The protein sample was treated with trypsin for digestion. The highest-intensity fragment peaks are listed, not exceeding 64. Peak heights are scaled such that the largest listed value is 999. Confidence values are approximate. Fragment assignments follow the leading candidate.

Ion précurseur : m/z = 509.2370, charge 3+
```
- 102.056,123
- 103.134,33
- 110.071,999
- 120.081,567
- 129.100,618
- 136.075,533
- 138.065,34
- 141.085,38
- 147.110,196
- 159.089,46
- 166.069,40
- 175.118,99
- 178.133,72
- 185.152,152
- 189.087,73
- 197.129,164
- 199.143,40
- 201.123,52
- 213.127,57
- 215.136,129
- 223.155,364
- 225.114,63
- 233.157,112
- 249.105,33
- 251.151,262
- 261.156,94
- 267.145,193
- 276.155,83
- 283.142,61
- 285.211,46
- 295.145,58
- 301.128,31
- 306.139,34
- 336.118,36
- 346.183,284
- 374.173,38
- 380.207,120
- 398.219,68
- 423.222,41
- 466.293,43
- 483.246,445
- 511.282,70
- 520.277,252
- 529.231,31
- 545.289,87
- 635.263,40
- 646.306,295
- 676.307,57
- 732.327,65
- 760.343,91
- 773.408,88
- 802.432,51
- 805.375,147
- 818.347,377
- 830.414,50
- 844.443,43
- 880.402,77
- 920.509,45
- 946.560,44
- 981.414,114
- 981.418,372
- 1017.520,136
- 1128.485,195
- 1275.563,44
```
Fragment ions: {"immonium H": 110.071, "immonium F": 120.081, "immonium Y": 136.075, "y4": 483.246, "y7": 818.347, "y8": 981.418, "a2": 223.155, "y5": 646.306, "y3": 346.183, "b2": 251.151, "y9": 1128.485, "b3-H2O": 380.207, "y1": 175.118, "b4": 545.289, "b7": 880.402, "b3": 398.219, "int FF": 295.145, "b11^2+": 676.307, "y10": 1275.563, "int YGD": 336.118, "int YH": 301.128}
Sequence: HLFFYGDYHGNR
Probability: 0.99
Next best: none
Calculated monoisotopic mass: 1524.6898 Da | Matched intensity: 57% | Bond coverage: 8 of 11 | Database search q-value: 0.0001 | Order not shown by the fragments: H1-L2, G6-D7, G10-N11